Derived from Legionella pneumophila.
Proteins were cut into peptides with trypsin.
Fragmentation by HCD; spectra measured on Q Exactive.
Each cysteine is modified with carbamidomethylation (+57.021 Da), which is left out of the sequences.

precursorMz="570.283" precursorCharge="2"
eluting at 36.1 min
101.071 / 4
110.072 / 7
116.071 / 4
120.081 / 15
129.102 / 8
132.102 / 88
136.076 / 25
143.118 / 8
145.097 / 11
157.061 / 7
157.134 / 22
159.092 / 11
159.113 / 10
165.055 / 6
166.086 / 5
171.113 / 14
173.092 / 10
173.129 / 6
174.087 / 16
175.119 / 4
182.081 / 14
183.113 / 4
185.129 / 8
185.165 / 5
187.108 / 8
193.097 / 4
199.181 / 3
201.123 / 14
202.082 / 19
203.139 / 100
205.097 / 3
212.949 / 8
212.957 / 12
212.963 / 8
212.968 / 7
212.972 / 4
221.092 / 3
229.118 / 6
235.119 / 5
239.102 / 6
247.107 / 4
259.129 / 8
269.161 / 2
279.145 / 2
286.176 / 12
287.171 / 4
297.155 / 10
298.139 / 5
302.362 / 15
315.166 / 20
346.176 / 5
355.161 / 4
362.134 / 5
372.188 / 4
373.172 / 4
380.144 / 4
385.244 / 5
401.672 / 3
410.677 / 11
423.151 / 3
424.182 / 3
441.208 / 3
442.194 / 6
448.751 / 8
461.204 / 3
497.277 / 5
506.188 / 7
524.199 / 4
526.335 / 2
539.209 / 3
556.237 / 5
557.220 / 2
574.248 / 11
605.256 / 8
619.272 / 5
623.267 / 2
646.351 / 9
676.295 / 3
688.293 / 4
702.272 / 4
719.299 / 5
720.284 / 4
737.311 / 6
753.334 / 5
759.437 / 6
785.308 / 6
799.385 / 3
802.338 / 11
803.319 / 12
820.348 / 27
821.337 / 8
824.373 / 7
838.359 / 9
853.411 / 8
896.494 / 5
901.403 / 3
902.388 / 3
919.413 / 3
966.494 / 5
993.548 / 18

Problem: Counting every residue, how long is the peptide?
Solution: Its length is 11 residues.

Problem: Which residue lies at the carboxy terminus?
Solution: Leucine or isoleucine (L/I)

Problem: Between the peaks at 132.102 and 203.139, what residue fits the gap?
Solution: A gap of 71.037 fits alanine (A), residue mass 71.037.

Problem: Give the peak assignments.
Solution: y1 (132.102) | imm Y (136.076) | LG-CO internal (143.118) | LG internal (171.113) | SL-CO internal (173.129) | a2 (174.087) | SL-H2O internal (183.113) | y2-H2O (185.129) | SL internal (201.123) | b2 (202.082) | y2 (203.139) | a3 (287.171) | b3-H2O (297.155) | b3-NH3 (298.139) | b3 (315.166) | b4-NH3 (355.161) | DYT-H2O internal (362.134) | b4 (372.188) | LGSD internal (373.172) | DYT internal (380.144) | y4-H2O (385.244) | GSDY internal (423.151) | b5-H2O (441.208) | b5-NH3 (442.194) | b6-H2O (556.237) | b6-NH3 (557.220) | b6 (574.248) | b7-H2O (719.299) | b7-NH3 (720.284) | b7 (737.311) | b8-H2O (820.348) | b8-NH3 (821.337) | b8 (838.359) | b9-H2O (919.413)

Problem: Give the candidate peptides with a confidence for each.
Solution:
  NSLGSDYTVAL (99%)